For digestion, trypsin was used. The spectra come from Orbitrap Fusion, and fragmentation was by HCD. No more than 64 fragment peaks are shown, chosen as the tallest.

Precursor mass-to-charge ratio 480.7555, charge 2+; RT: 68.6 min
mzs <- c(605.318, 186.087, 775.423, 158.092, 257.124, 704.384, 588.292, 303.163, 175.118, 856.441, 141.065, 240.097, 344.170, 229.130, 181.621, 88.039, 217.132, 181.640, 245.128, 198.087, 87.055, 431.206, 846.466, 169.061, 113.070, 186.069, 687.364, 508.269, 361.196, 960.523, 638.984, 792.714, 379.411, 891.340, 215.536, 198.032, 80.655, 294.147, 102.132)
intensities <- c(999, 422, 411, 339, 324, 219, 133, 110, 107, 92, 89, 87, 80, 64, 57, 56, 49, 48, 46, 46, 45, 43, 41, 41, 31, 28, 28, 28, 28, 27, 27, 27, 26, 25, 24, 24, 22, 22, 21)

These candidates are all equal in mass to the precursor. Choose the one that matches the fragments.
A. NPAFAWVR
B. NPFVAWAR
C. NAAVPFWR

NAAVPFWR (C).

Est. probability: 0.99
Fragment matches: y1 at 175.12 | y2 at 361.20 | y3 at 508.27 | y4 at 605.32 | y4++ at 303.16 | y5 at 704.38 | y6 at 775.42 | y7 at 846.47 | b2 at 186.09 | b3 at 257.12 | y2-NH3 at 344.17 | y4-NH3 at 588.29 | y5-NH3 at 687.36 | b2-NH3 at 169.06 | b3-NH3 at 240.10 | a1 at 87.06 | a2 at 158.09 | a3 at 229.13 | int(PF-CO) at 217.13 | int(PF) at 245.13 | int(PFW) at 431.21